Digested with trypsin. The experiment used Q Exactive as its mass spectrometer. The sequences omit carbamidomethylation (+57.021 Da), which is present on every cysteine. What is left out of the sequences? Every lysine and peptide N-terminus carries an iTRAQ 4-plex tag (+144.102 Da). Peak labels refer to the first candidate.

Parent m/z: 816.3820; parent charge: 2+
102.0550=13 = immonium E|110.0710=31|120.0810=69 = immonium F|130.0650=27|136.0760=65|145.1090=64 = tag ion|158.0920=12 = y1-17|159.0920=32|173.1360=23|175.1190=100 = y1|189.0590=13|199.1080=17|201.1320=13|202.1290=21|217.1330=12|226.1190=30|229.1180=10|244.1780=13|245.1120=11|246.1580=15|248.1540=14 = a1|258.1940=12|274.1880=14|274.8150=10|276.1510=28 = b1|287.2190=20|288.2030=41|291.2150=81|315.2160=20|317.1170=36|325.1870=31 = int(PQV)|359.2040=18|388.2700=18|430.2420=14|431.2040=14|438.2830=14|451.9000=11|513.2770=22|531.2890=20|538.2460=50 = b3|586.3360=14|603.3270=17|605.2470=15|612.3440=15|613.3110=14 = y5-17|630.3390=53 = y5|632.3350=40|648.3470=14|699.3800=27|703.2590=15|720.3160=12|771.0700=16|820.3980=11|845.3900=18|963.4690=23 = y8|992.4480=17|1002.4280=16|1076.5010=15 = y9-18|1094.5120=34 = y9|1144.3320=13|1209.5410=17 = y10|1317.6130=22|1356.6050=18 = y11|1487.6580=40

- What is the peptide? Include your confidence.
  MFDMGFEPQVMR
Est. probability: 0.99

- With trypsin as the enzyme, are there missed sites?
  Zero.